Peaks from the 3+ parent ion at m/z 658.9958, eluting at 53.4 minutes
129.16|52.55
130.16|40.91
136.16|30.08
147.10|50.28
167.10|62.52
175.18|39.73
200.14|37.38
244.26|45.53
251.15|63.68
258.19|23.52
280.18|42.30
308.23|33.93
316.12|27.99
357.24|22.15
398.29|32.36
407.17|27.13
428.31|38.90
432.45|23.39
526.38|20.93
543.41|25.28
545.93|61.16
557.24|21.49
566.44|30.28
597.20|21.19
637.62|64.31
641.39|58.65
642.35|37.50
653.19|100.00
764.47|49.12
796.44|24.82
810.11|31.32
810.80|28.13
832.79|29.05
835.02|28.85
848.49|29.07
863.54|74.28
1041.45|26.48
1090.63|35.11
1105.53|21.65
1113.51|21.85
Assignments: 129.16 [y1-H2O], 147.10 [y1], 167.10 [a1], 280.18 [a2], 308.23 [b2], 357.24 [y3], 398.29 [y7²⁺], 407.17 [b3], 428.31 [y4], 432.45 [b7²⁺], 526.38 [y5-NH3], 543.41 [y5], 557.24 [y10²⁺], 641.39 [y6-NH3], 653.19 [precursor-H2O³⁺], 764.47 [b6], 810.11 [b14²⁺], 863.54 [b7], 1041.45 [y9]
Match: H(+57.02)LVENNVAM(+15.99)VHDDAPLK (0.35); or (+57.02)-HLVENNVAM(+15.99)VHDDAPLK (0.20); or HLVE(+57.02)NNVAM(+15.99)VHDDAPLK (0.05)
Observed mass: 1973.966 Da

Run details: organism=Danio rerio. Experimental condition: material: extracellular vesicles. Protease: trypsin. MS2 spectra: HCD, acquired on LTQ Orbitrap. The fragment scans are low resolution (about ±0.5 m/z).